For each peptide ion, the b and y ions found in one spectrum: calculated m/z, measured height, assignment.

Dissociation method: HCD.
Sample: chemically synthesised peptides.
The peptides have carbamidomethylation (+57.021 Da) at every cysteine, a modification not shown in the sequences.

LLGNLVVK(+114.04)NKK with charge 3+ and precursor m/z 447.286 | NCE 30
147.11(8) [y1]
227.18(12) [b2]
275.21(4) [y2]
365.73(4) [y5²⁺]
389.25(11) [y3]
398.24(7) [b4]
415.27(9) [y6²⁺]
471.81(16) [y7²⁺]
511.32(2) [b5]
528.83(14) [y8²⁺]
557.34(100) [y9²⁺]
613.88(53) [y10²⁺]
631.39(26) [y4]
730.46(55) [y5]
829.53(34) [y6]
942.61(7) [y7]

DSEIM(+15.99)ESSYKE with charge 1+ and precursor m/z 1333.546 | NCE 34
203.07(10) [b2]
276.16(70) [y2]
332.11(100) [b3]
439.22(29) [y3]
445.19(74) [b4]
526.25(47) [y4]
592.23(44) [b5]
613.28(92) [y5]
721.27(31) [b6]
742.33(45) [y6]
808.30(14) [b7]
889.36(28) [y7]
895.33(4) [b8]
1002.44(9) [y8]
1218.52(7) [y10]

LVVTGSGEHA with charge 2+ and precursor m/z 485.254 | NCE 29
213.16(66) [b2]
227.11(20) [y2]
312.23(7) [b3]
379.18(3) [y8²⁺]
413.18(3) [y4]
500.21(7) [y5]
557.23(34) [y6]
658.28(71) [y7]
757.35(100) [y8]
856.42(8) [y9]

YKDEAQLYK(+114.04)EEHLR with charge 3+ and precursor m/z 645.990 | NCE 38
175.12(39) [y1]
288.20(27) [y2]
292.17(16) [b2]
407.19(13) [b3]
425.26(47) [y3]
463.25(10) [y6²⁺]
544.78(17) [y7²⁺]
554.30(58) [y4]
607.27(6) [b5]
665.35(16) [y9²⁺]
683.35(100) [y5]
735.33(9) [b6]
822.90(4) [y12²⁺]
848.41(9) [b7]
925.48(99) [y6]
1088.55(97) [y7]
1201.63(48) [y8]
1329.69(12) [y9]

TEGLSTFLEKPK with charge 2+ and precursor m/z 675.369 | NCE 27
231.10(62) [b2]
244.17(38) [y2]
288.12(71) [b3]
372.26(24) [y3]
401.20(19) [b4]
475.27(10) [y8²⁺]
501.30(14) [y4]
560.32(71) [y10²⁺]
614.39(19) [y5]
624.85(19) [y11²⁺]
761.46(24) [y6]
862.50(38) [y7]
949.54(100) [y8]
1062.62(10) [y9]
1119.64(81) [y10]

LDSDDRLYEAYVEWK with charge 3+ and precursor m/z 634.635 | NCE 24
147.11(14) [y1]
229.12(27) [b2]
333.19(8) [y2]
462.23(5) [y3]
489.73(3) [b8²⁺]
554.25(6) [b9²⁺]
561.30(7) [y4]
589.77(5) [b10²⁺]
678.85(3) [y10²⁺]
724.37(13) [y5]
736.36(13) [y11²⁺]
793.88(10) [y12²⁺]
795.40(13) [y6]
815.39(8) [b7]
837.39(100) [y13²⁺]
894.91(73) [y14²⁺]
924.45(7) [y7]
978.45(5) [b8]
1178.53(3) [b10]

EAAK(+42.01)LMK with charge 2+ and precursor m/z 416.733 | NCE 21
147.11(55) [y1]
201.09(6) [b2]
278.15(63) [y2]
281.18(7) [y4²⁺]
316.69(35) [y5²⁺]
352.21(8) [y6²⁺]
391.24(100) [y3]
561.34(33) [y4]
632.38(46) [y5]
686.35(1) [b6]
703.42(5) [y6]

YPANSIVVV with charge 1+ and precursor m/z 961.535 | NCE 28
261.12(18) [b2]
446.20(31) [b4]
533.24(39) [b5]
646.32(62) [b6]
745.39(100) [b7]
844.46(58) [b8]

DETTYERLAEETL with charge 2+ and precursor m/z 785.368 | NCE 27
132.10(29) [y1]
233.15(100) [y2]
245.08(79) [b2]
346.12(23) [b3]
362.19(12) [y3]
447.17(5) [b4]
448.19(2) [b7²⁺]
491.23(8) [y4]
504.74(2) [b8²⁺]
540.25(6) [b9²⁺]
562.27(3) [y5]
604.78(13) [b10²⁺]
610.24(1) [b5]
612.81(2) [y10²⁺]
669.30(10) [b11²⁺]
719.82(16) [b12²⁺]
831.46(13) [y7]
895.38(13) [b7]
960.50(24) [y8]
1008.46(17) [b8]
1079.50(55) [b9]
1123.56(28) [y9]
1208.54(44) [b10]
1224.61(22) [y10]
1325.66(9) [y11]
1337.59(33) [b11]
1438.63(2) [b12]

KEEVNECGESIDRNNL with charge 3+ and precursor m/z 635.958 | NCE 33
132.10(17) [y1]
246.14(6) [y2]
258.14(13) [b2]
300.65(5) [b5²⁺]
360.19(3) [y3]
365.17(17) [b6²⁺]
372.70(2) [y6²⁺]
387.19(22) [b3]
473.70(1) [b8²⁺]
486.26(38) [b4]
516.29(28) [y4]
581.74(3) [b10²⁺]
600.30(31) [b5]
631.32(100) [y5]
729.34(42) [b6]
744.40(49) [y6]
773.84(4) [b13²⁺]
830.87(11) [b14²⁺]
831.43(99) [y7]
887.89(17) [b15²⁺]
889.37(24) [b7]
946.39(18) [b8]
960.47(14) [y8]
1017.50(32) [y9]
1075.44(13) [b9]
1162.47(5) [b10]
1177.53(3) [y10]

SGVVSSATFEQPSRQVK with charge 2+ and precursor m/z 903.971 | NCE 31
147.11(11) [y1]
244.13(100) [b3]
246.18(6) [y2]
343.20(21) [b4]
430.23(12) [b5]
517.26(2) [b6]
530.34(3) [y4]
559.80(2) [y9²⁺]
588.30(7) [b7]
610.33(2) [y10²⁺]
617.37(3) [y5]
645.84(9) [y11²⁺]
689.35(19) [b8]
714.43(83) [y6]
732.88(37) [y13²⁺]
781.38(7) [b15²⁺]
782.41(43) [y14²⁺]
830.92(3) [b16²⁺]
831.94(7) [y15²⁺]
842.48(39) [y7]
860.45(6) [y16²⁺]
965.46(7) [b10]
971.53(37) [y8]
1093.52(5) [b11]
1118.60(41) [y9]
1219.64(56) [y10]
1290.68(36) [y11]
1377.71(31) [y12]
1433.70(3) [b14]
1464.74(43) [y13]
1563.81(8) [y14]

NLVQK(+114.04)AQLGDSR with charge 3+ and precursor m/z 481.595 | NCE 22
175.12(2) [y1]
228.13(36) [b2]
262.15(14) [y2]
274.15(3) [y5²⁺]
327.20(16) [b3]
338.17(2) [y6²⁺]
373.69(3) [y7²⁺]
377.18(4) [y3]
384.72(2) [b6²⁺]
434.20(40) [y4]
448.75(6) [b7²⁺]
455.26(3) [b4]
494.76(11) [y8²⁺]
505.29(4) [b8²⁺]
547.28(32) [y5]
558.79(26) [y9²⁺]
608.33(100) [y10²⁺]
664.87(5) [y11²⁺]
675.34(15) [y6]
746.38(9) [y7]
768.44(3) [b6]
896.49(4) [b7]
988.52(8) [y8]

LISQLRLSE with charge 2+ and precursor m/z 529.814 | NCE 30
148.06(3) [y1]
227.18(20) [b2]
235.09(4) [y2]
314.21(2) [b3]
416.73(2) [y7²⁺]
473.27(1) [y8²⁺]
504.28(6) [y4]
617.36(10) [y5]
711.45(3) [b6]
745.42(7) [y6]
824.54(1) [b7]
832.45(100) [y7]
945.54(6) [y8]

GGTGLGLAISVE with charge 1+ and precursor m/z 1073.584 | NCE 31
148.06(9) [y1]
216.10(6) [b3]
247.13(15) [y2]
273.12(12) [b4]
334.16(15) [y3]
386.20(33) [b5]
443.22(27) [b6]
447.24(12) [y4]
518.28(6) [y5]
556.31(36) [b7]
627.35(100) [b8]
740.43(27) [b9]
827.46(12) [b10]